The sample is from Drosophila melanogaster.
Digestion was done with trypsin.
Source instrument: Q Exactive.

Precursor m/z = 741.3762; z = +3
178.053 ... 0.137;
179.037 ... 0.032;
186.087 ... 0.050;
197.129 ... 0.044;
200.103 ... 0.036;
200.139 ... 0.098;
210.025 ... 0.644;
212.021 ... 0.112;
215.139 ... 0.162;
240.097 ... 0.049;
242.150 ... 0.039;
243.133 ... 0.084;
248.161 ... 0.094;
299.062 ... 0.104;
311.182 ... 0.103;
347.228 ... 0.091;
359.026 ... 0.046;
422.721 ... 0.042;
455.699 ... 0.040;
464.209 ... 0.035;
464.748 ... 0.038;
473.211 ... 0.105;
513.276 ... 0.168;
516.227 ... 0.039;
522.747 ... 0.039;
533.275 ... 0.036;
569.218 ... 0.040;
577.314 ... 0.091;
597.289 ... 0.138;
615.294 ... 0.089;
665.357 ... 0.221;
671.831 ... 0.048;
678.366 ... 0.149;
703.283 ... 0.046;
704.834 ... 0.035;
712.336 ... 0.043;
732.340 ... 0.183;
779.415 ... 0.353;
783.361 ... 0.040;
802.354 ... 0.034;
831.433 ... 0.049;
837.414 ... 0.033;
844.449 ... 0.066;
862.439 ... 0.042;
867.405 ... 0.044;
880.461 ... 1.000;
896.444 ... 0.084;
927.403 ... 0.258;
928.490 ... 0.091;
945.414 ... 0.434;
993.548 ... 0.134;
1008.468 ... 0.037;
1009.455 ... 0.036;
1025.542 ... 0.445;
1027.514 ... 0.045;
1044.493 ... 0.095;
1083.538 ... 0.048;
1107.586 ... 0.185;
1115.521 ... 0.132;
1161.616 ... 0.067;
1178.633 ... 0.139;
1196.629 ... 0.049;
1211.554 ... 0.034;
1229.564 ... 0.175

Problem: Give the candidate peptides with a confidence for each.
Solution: EIEKDNTDVANITTTTEVTK (near certain)

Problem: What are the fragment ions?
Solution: 186.09 is internal-AN; 215.14 is a2; 243.13 is b2; 248.16 is y2; 347.23 is y3; 464.21 is b8-H2O²⁺; 473.21 is b8²⁺; 522.75 is b9²⁺; 577.31 is y5; 597.29 is b5-H2O; 615.29 is b5; 671.83 is b12²⁺; 678.37 is y6; 779.42 is y7; 862.44 is y8-H2O; 880.46 is y8; 927.40 is b8-H2O; 945.41 is b8; 993.55 is y9; 1044.49 is b9; 1107.59 is y10; 1115.52 is b10; 1178.63 is y11; 1211.55 is b11-H2O; 1229.56 is b11

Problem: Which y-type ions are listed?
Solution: y2, y3, y5, y6, y7, y8, y9, y10 and y11.

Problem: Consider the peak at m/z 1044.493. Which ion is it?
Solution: The peak at m/z 1044.493 is b9: the first 9 residues (EIEKDNTDV), charge 1+.